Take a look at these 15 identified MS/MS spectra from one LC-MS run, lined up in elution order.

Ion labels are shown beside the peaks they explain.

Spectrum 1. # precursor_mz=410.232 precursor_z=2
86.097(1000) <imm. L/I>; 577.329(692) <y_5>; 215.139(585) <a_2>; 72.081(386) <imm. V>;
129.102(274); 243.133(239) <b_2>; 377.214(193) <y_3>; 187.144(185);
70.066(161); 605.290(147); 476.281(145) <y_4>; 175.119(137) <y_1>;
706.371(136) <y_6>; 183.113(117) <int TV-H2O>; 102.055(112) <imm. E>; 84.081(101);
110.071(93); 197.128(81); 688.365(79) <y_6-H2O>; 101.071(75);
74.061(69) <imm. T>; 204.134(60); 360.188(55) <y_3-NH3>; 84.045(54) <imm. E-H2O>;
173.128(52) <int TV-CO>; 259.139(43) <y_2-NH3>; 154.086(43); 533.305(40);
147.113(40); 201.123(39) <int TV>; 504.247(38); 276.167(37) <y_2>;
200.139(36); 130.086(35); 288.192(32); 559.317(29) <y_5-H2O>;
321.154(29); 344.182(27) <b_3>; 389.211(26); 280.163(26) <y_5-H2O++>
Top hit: LETVTTR
Confidence: almost certain, 99%
Runners-up: none
Elemental formula: C34H62N10O13
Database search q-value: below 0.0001
Neutral mass: 818.449 Da

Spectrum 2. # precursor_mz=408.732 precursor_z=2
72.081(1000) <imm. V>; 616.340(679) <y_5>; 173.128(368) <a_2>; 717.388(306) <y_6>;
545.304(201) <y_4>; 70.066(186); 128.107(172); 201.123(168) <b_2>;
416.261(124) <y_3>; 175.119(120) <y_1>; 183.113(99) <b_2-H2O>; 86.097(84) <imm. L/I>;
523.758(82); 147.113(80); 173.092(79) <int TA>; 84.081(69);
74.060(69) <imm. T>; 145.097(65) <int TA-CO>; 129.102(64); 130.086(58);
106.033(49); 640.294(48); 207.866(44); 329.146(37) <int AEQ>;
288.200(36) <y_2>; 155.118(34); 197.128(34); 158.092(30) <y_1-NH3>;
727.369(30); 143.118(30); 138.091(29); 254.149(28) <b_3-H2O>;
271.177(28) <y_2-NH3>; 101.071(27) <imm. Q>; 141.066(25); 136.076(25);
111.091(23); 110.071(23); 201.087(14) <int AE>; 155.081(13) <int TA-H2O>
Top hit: VTAEQLR
Confidence: almost certain, 99%
Runners-up: none
Elemental formula: C34H61N11O12
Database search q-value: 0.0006
Neutral mass: 815.449 Da

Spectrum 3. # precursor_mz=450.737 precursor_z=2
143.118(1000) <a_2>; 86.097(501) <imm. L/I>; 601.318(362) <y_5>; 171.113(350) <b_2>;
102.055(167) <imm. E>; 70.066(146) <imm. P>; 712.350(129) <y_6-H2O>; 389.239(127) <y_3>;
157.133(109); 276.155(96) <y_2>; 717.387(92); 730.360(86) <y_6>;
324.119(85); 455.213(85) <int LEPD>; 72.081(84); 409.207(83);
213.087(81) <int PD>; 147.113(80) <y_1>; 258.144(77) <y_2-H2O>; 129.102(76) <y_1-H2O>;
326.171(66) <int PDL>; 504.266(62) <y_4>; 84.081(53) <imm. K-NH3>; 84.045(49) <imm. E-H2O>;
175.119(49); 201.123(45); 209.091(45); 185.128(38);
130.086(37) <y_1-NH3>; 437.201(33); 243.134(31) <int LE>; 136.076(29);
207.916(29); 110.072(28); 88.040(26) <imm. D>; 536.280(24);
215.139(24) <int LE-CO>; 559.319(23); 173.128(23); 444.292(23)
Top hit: GLEPDLEK
Confidence: almost certain, 99%
Runners-up: none
Elemental formula: C39H65N9O15
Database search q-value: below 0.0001
Neutral mass: 899.459 Da

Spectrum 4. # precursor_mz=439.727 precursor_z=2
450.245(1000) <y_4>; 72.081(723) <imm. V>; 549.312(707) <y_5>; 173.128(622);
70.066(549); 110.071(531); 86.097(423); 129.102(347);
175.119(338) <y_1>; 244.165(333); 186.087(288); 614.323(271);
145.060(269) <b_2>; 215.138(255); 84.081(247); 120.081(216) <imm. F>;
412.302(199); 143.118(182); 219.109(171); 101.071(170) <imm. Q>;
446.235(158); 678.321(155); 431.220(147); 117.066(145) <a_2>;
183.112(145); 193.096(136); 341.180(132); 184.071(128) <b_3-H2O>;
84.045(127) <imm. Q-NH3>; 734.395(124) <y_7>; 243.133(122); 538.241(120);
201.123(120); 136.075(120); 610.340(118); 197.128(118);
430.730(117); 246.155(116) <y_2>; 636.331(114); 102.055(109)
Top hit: GSGQVGFAR
Confidence: almost certain, 99%
Runners-up: none
Elemental formula: C37H59N13O12
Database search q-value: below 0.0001
Neutral mass: 877.439 Da

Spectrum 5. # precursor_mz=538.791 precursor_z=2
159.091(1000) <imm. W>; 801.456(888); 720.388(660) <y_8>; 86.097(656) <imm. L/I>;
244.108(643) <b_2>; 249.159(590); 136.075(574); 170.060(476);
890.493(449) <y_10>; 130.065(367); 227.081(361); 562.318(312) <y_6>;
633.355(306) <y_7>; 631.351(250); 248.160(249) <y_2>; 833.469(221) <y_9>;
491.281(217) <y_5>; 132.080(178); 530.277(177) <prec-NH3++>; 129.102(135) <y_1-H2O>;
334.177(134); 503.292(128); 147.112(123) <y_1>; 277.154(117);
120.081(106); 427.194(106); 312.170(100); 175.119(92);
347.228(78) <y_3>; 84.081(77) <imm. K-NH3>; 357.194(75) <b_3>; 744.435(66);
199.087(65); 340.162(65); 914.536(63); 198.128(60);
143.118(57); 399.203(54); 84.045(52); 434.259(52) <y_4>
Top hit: WGLSAAGSVTK
Confidence: almost certain, 99%
Runners-up: none
Elemental formula: C48H77N13O15
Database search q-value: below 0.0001
Neutral mass: 1075.567 Da
Looks chimeric with: YLGLQVQTR, 2+, precursor 539.31. Ions: y_1 = 175.119, b_2 = 277.154, b_3 = 334.177, y_4 = 503.292, y_5 = 631.351, y_6 = 744.435, y_7 = 801.456, y_8 = 914.536

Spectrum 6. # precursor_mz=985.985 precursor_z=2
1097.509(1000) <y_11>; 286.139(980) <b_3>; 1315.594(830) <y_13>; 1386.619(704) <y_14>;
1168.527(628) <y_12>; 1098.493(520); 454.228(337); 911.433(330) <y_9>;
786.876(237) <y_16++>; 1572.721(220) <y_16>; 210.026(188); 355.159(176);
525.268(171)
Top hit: GEVLSVAFAGEGQHQDAGAK
Confidence: highly likely, 90%
Runners-up: none
Elemental formula: C84H131N25O30
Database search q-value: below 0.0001
Neutral mass: 1969.955 Da

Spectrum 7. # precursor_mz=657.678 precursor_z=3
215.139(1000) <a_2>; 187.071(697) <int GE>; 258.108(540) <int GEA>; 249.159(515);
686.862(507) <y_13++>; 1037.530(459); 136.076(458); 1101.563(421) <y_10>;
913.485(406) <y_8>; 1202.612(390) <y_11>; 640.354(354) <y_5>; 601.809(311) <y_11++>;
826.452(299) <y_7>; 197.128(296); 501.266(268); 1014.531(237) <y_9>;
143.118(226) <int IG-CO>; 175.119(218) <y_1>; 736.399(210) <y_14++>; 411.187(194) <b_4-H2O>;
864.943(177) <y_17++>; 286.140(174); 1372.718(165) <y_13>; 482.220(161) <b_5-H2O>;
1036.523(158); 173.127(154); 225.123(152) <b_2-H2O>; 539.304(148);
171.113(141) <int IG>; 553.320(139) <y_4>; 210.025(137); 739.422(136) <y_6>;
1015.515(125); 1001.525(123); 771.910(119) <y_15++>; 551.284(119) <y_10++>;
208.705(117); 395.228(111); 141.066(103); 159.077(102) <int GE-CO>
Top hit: EIGEAVGLTSTSSVSHQLR
Confidence: almost certain, 99%
Runners-up: none
Elemental formula: C82H139N25O31
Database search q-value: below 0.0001
Neutral mass: 1970.012 Da

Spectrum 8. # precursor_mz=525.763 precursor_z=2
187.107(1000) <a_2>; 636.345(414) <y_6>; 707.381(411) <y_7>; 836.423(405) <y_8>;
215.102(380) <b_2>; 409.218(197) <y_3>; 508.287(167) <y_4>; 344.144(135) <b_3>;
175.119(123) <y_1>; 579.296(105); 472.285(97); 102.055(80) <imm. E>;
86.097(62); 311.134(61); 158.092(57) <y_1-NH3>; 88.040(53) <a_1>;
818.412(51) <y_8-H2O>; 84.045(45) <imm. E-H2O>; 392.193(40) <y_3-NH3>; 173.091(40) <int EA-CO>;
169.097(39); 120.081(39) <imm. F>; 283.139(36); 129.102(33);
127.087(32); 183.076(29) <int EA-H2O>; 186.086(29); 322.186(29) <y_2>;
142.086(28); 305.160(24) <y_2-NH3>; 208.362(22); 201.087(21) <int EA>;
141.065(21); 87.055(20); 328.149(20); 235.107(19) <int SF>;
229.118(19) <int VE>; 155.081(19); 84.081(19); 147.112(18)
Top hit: DVEAGAVSFR
Confidence: almost certain, 99%
Runners-up: none
Elemental formula: C45H71N13O16
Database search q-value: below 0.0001
Neutral mass: 1049.511 Da

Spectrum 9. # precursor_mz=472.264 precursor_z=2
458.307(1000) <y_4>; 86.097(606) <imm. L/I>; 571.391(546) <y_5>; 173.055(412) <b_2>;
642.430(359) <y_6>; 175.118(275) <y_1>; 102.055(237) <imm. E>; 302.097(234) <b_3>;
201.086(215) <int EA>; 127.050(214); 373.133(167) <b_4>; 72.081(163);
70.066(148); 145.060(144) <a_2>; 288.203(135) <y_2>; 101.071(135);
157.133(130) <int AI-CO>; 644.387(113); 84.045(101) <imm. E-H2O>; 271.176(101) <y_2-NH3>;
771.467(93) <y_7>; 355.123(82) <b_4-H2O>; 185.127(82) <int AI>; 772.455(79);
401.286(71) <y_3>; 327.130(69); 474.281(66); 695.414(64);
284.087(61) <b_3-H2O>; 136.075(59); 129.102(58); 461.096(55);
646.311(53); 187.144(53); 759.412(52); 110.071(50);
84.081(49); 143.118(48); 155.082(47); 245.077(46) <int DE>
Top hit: GDEAIGIIR
Confidence: almost certain, 99%
Runners-up: none
Elemental formula: C40H70N12O14
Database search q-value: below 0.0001
Neutral mass: 942.513 Da

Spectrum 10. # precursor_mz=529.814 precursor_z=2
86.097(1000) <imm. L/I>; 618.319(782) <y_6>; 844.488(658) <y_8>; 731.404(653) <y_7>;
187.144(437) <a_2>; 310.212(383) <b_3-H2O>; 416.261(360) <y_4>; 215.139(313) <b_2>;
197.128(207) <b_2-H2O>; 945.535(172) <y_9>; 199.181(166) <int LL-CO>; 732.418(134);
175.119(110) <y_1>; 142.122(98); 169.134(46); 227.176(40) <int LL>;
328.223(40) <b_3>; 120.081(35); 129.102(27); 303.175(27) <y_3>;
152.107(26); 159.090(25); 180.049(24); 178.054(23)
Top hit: LTLLSDLGAR
Confidence: almost certain, 99%
Runners-up: none
Elemental formula: C46H83N13O15
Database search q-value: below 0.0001
Neutral mass: 1057.613 Da

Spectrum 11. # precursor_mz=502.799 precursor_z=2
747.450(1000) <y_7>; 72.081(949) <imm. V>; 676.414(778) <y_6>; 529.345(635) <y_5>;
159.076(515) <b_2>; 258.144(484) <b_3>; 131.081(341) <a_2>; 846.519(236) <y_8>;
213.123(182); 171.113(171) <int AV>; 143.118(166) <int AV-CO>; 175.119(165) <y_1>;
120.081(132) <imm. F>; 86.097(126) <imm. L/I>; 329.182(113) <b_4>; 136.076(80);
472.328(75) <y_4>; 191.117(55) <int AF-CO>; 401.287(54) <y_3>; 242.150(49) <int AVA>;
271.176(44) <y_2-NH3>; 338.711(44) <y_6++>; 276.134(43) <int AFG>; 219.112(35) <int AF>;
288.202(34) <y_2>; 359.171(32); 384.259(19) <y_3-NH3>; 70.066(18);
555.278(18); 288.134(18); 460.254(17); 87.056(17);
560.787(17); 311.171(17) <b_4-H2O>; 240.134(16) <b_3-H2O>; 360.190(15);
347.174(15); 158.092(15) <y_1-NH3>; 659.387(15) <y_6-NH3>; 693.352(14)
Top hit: SAVAFGALLR
Confidence: almost certain, 99%
Runners-up: none
Elemental formula: C46H77N13O12
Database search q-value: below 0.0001
Neutral mass: 1003.583 Da

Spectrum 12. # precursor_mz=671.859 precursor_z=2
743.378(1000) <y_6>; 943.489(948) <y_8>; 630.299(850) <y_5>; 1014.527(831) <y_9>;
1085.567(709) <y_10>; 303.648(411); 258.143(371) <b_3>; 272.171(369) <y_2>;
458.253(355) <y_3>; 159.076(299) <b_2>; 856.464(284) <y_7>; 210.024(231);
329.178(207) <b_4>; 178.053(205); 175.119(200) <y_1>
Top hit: SAVAASLLGDWPR
Confidence: almost certain, 99%
Runners-up: none
Elemental formula: C60H95N17O18
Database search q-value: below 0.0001
Neutral mass: 1341.703 Da

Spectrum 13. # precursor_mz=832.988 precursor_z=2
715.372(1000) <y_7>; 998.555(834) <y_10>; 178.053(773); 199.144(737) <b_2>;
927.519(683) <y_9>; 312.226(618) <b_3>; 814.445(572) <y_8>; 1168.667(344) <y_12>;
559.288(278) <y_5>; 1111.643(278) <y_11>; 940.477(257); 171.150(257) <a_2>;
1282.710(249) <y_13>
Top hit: VVLANGLALVGVSAPER
Confidence: almost certain, 99%
Runners-up: none
Elemental formula: C74H129N21O22
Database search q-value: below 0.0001
Neutral mass: 1663.961 Da

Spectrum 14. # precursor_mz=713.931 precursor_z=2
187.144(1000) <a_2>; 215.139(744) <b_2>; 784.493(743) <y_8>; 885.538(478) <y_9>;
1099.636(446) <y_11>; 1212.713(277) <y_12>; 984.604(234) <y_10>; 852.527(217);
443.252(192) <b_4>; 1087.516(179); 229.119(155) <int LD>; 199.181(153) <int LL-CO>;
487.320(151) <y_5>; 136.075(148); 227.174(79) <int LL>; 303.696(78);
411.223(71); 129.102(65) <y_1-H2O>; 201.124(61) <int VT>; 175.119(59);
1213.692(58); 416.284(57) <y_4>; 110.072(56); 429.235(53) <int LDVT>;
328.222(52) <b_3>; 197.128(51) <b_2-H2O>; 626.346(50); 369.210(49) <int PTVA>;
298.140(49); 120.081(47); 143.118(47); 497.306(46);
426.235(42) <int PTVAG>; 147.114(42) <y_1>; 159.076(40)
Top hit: TLLDVTPTVAGVLK
Confidence: almost certain, 99%
Runners-up: none
Elemental formula: C65H115N15O20
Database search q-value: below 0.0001
Neutral mass: 1425.847 Da

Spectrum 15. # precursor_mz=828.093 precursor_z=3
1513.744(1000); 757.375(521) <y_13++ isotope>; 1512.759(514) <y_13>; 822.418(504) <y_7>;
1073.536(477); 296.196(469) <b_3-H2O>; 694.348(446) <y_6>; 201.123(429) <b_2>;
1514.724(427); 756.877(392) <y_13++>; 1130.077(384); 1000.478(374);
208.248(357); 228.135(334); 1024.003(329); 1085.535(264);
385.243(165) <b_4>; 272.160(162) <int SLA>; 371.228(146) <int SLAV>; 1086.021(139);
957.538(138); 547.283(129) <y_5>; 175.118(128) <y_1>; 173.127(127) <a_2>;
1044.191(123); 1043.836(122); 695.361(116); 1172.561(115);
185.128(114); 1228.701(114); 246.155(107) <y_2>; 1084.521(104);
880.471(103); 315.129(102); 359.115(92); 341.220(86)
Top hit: ISLAVDDQKPPFSYVQFTAEAR
Confidence: highly likely, 90%
Runners-up: none
Elemental formula: C113H172N28O35
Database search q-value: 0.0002
Neutral mass: 2481.257 Da

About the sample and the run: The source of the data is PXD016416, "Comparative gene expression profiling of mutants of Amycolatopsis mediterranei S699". The sample material stems from Amycolatopsis mediterranei S699. The proteins had been digested by trypsin. Instrument of acquisition: Q Exactive.